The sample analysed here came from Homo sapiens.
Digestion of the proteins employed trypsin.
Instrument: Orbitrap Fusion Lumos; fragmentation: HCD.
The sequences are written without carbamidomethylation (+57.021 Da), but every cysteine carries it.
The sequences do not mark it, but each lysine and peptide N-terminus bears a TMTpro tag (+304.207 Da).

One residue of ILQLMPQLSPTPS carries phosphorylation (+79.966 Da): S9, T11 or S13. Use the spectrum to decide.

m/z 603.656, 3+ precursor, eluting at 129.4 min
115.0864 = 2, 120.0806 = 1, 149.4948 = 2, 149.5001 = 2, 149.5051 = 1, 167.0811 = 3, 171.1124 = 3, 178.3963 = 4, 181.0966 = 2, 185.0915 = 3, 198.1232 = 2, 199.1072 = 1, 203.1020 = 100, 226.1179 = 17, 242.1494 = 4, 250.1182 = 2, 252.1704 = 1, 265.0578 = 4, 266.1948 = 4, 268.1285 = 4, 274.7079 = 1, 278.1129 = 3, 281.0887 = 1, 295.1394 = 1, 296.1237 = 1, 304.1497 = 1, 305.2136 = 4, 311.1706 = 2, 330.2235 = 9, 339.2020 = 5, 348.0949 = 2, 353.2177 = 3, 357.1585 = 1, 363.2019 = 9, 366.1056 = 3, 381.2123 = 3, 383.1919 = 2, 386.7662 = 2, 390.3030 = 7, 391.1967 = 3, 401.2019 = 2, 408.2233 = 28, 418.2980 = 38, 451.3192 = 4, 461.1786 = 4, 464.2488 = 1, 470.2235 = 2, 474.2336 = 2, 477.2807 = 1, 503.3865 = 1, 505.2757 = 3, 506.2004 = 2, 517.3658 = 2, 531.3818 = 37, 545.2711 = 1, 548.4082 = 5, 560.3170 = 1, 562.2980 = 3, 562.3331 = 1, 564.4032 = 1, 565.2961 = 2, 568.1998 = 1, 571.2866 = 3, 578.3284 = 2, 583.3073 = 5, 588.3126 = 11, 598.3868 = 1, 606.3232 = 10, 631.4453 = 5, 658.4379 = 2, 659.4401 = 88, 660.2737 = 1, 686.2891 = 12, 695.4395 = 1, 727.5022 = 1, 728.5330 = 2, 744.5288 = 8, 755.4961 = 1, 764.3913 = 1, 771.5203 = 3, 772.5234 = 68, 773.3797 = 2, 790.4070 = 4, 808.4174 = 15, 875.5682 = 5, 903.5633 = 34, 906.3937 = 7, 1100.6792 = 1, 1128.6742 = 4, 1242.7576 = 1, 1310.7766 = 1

The site is S9, and the peptide is written ILQLMPQLS[+79.9663]PTPS. S9, not T11, is consistent with y3+ at 304.1497 and y4+ at 401.2019. The signal assigned to y2+ at 203.1020, y3+ at 304.1497 and y4+ at 401.2019 is compatible with S9 and not with S13.

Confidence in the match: firm
Matched peaks: int PT-CO at 171.1124 | int PT-H2O at 181.0966 | y2-H2O+ at 185.0915 | int PQ-CO at 198.1232 | int PT at 199.1072 | y2+ at 203.1020 | int PQ at 226.1179 | int LQ at 242.1494 | int S[+79.9663]P at 265.0578 | int LS[+79.9663] at 281.0887 | y3+ at 304.1497 | tag ion at 305.2136 | int PQL at 339.2020 | int S[+79.9663]PT-H2O at 348.0949 | int MPQ at 357.1585 | int S[+79.9663]PT at 366.1056 | y4-H2O+ at 383.1919 | a1+ at 390.3030 | y4+ at 401.2019 | b1+ at 418.2980 | y5-H3PO4+ at 470.2235 | a2+ at 503.3865 | int PQLS[+79.9663] at 506.2004 | b2+ at 531.3818 | y5+ at 568.1998 | y6-H3PO4+ at 583.3073 | a3+ at 631.4453 | b3+ at 659.4401 | a4+ at 744.5288 | b4-NH3+ at 755.4961 | b4+ at 772.5234 | y8-H3PO4+ at 808.4174 | a5+ at 875.5682 | b5+ at 903.5633 | y8+ at 906.3937 | a7+ at 1100.6792 | b7+ at 1128.6742 | b9-H3PO4+ at 1310.7766